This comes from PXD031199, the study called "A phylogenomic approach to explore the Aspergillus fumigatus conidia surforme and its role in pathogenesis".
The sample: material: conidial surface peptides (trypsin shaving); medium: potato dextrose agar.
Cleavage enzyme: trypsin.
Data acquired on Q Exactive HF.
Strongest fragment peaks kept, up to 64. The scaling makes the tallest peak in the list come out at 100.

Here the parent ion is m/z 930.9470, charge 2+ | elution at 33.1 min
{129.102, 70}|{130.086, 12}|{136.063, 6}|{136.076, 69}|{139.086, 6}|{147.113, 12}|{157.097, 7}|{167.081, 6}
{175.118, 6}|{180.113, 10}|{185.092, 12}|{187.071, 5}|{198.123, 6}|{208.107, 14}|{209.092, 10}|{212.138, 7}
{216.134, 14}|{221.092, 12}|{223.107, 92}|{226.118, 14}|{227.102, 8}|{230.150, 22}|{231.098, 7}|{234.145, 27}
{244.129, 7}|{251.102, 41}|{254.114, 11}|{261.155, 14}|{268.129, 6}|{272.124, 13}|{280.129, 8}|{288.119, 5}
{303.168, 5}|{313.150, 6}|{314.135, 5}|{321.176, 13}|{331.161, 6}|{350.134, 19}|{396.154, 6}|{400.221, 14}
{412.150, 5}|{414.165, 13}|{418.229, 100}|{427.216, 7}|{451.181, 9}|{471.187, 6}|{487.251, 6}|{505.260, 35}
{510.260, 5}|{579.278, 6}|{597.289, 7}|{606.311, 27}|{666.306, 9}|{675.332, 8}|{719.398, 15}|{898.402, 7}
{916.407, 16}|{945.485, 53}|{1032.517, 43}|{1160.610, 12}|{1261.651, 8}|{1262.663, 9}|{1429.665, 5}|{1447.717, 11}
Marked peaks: [(129.102, "y1-H2O"), (130.086, "y1-NH3"), (136.076, "Imm-Y"), (147.113, "y1"), (157.097, "internal-SP-CO"), (167.081, "internal-SP-H2O"), (185.092, "internal-SP"), (187.071, "internal-GE"), (209.092, "internal-PE-H2O"), (212.138, "internal-TK-H2O"), (216.134, "y2-H2O"), (221.092, "internal-YG"), (223.107, "a2"), (227.102, "internal-PE"), (230.150, "internal-TK"), (231.098, "internal-ET"), (234.145, "y2"), (251.102, "b2"), (254.114, "internal-SPS-H2O"), (272.124, "internal-SPS"), (288.119, "internal-GET"), (303.168, "y3-H2O"), (321.176, "y3"), (350.134, "internal-YGE"), (396.154, "b3-H2O"), (400.221, "y4-H2O"), (414.165, "b3"), (418.229, "y4"), (427.216, "internal-TPEV"), (451.181, "internal-YGET"), (471.187, "b4"), (487.251, "y5-H2O"), (505.260, "y5"), (606.311, "y6"), (1032.517, "y10"), (1160.610, "y11"), (1261.651, "y12"), (1262.663, "y12 isotope"), (1447.717, "y14")]
Leading candidate: SYYGETKTPEVTSPSSK [firm, 98%]
Precursor mass error: +0.3 ppm; Cleavages seen: 12 of 16; Stretches of unproven order: S1-Y2, T8-V11